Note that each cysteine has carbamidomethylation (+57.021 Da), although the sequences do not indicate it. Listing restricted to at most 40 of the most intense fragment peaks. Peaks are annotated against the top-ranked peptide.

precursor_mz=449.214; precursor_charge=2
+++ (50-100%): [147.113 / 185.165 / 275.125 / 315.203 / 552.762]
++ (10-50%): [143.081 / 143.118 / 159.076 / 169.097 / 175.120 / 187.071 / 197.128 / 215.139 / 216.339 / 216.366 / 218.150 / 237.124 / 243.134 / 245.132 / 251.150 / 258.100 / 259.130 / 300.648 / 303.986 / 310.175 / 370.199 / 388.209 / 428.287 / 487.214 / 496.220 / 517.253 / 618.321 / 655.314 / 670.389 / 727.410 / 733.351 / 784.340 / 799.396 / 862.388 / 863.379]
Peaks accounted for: y1 (147.113); b2-H2O (197.128); b2 (215.139); y2 (310.175); y6 (784.340)
Assignment: LTEEDYK (0.90)
Modifications: none; Elemental formula: C39H60N8O16; Theoretical neutral mass: 896.4127 Da; Matched intensity: 15%; Cleavages seen: 4 of 6; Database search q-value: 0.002; Precursor neutral mass: 896.413 Da; Order not shown by the fragments: E3-D5
Apparently also in the isolation window: HHIETGGGQLPAK [z=3] - y2 (218.150); b2 (275.125); y3 (315.203); b3 (388.209); y4 (428.287); b4 (517.253); y7 (670.389); y8 (727.410)

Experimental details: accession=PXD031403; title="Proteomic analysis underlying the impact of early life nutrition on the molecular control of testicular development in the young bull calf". Species: Bos taurus. Testis tissue homogenized, digested with PreOmics iST kit; label-free DDA on Q Exactive HF-X with M-Class UPLC, C18 column, 85 min gradient. Experimental condition: material: testes parenchyma. The proteins had been digested by trypsin. Frag. method: HCD.